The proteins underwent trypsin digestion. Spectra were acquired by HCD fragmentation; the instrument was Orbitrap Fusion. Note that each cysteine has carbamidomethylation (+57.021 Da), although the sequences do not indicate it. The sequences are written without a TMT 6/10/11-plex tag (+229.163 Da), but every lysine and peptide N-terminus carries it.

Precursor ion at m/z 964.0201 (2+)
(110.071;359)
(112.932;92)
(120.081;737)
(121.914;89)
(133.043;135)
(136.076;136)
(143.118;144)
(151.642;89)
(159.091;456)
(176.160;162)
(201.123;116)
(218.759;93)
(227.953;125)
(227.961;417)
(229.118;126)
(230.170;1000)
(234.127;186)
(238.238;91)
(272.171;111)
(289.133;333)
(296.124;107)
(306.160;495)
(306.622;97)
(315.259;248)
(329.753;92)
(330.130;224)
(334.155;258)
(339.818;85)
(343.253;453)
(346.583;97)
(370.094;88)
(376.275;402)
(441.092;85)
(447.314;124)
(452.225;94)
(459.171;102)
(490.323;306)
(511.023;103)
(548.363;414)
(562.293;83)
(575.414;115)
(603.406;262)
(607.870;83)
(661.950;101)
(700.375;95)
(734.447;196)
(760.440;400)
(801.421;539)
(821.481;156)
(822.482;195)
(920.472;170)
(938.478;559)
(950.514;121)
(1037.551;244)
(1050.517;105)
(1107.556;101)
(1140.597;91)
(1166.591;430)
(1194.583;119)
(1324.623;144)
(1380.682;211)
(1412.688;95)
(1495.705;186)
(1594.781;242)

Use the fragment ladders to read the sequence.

The 2+ precursor ion, m/z 964.0201, has neutral mass 1926.026 Da.

y ladder, starting at 19.018 for water plus a proton, read from the C-terminus:
y1 376.275: +357.257 = K(+229.16)
y2 447.314: +71.039 = A
y3 548.363: +101.049 = T
y5 760.440: +212.077 = a mass that would fit D + P
y6 920.472: +160.032 = C(+57.02)
y ion 1324.623: +404.151 = a stretch of undetermined residues
From the last y ion to the whole peptide (MH+): 602.41 = a stretch of undetermined residues

For the b series, read from the N-terminus and start from a proton (1.007):
b1 343.253: +342.246 = L/I with the terminal +229.16
b2 490.323: +147.070 = F
b3 603.406: +113.083 = L/I
b4 734.447: +131.041 = M
b5 821.481: +87.034 = S

From b 821.481, y 920.472 and the neutral mass: 186.09 = W

From these steps alone: LFLMSWC[212.077]TAK. Mass does not tell L from I, so L stands for either.

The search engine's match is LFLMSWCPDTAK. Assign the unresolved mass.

Gap 212.077 -> PD (212.080)
Its calculated mass is 1926.015 Da, and the precursor gives 1926.026.

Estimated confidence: 90%
Fragment ions:
mz,ion
376.275,y1
447.314,y2
548.363,y3
760.440,y5
920.472,y6
1324.623,y9
343.253,b1
490.323,b2
603.406,b3
734.447,b4
821.481,b5
452.225,y6-NH3²⁺
315.259,a1
575.414,a3
120.081,imm(F)
133.043,imm(C(cam))
159.091,imm(W)
230.170,whole tag